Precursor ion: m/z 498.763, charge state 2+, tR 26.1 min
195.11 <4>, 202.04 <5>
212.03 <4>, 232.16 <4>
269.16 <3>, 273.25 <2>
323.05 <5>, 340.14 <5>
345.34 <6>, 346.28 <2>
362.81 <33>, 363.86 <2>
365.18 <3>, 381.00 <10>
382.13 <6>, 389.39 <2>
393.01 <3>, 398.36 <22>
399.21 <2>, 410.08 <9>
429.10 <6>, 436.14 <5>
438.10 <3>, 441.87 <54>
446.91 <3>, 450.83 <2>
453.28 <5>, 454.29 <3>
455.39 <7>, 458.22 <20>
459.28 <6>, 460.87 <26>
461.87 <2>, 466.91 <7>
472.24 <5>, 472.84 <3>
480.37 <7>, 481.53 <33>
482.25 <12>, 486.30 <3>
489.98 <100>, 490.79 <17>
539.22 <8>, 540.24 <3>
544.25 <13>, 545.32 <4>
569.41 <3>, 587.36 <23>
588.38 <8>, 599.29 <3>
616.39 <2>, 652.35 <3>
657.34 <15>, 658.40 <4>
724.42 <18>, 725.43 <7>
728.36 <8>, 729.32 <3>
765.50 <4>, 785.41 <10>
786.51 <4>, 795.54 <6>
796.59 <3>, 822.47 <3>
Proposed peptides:
  SNAHELLGR, 99%
Intensity explained: 48% | Backbone bonds with an ion: 7 of 8 | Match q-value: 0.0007 | Source protein: Flagellar biosynthesis protein FlhA (flhA, A0AB74QEE4) | Position in protein: 485-493 | Organism: Clostridioides difficile
Fragment annotation:
202.04	b2
232.16	y2
273.25	b3
345.34	y3
362.81	y6²⁺
398.36	y7²⁺
410.08	b4
458.22	y4
459.28	y4 iso1
489.98	prec-H2O²⁺
539.22	b5
540.24	b5 iso1
569.41	y5-H2O
587.36	y5
588.38	y5 iso1
652.35	b6
724.42	y6
725.43	y6 iso1
765.50	b7
795.54	y7
796.59	y7 iso1
822.47	b8

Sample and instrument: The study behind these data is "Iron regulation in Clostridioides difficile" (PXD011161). This sample is of Clostridioides difficile 050-P50-2011 origin. Experimental condition: material: cells (cytoplasmic proteome); genotype: wild type; treatment: high iron; dose: 15 µM iron; time: exponential growth phase; medium: Clostridium difficile minimal medium (CDMM). The peptides come from proteins digested with trypsin. MS instrument: LTQ Orbitrap Elite | fragmentation: CID. Fragment masses are of low resolution, good to about 0.5 m/z.